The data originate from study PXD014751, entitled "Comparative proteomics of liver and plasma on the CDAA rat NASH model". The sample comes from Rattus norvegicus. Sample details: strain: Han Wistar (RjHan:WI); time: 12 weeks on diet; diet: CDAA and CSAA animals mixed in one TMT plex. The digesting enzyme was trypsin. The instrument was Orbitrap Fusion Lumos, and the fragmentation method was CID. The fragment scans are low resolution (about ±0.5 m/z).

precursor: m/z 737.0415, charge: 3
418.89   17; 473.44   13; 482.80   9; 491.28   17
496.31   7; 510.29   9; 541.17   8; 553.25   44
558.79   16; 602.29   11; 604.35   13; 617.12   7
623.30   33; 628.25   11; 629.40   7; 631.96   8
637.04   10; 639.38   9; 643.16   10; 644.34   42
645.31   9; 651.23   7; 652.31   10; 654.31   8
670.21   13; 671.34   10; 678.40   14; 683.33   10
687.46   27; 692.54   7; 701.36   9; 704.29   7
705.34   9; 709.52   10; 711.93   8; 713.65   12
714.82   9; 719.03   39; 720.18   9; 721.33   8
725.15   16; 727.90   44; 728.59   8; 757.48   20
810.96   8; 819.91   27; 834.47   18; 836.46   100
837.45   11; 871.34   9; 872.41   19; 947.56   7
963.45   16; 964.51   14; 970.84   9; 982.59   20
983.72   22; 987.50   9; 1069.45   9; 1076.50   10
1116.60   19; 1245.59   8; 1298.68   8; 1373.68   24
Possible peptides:
1. [TMT6plex]-ETAILDDEEQPSVGGGLHL - near certain
Modifications: a TMT 6/10/11-plex tag on the N-terminus
Monoisotopic mass: 2208.1113 Da
Precursor error: -3.9 ppm
Bonds covered: 10 of 18
Measured neutral mass: 2208.103 Da
Order not shown by the fragments: E1-I4, P11-S12, G15-L19
Identified fragments: y(5) 496.31 | y(6) 553.25 | y(7) 652.31 | y(9) 836.46 | y(9)^2 418.89 | y(10)^2 482.80 | b(4) 644.34 | b(5) 757.48 | b(6) 872.41 | b(7) 987.50 | b(8) 1116.60 | b(9) 1245.59 | b(9)^2 623.30 | b(10) 1373.68 | b(10)^2 687.46 | y(10)-NH3 947.56 | y(11)-NH3 1076.50 | b(10)-H2O^2 678.40 | b(13)-H2O^2 819.91 | b(4)+i 645.31 | y(9)+i 837.45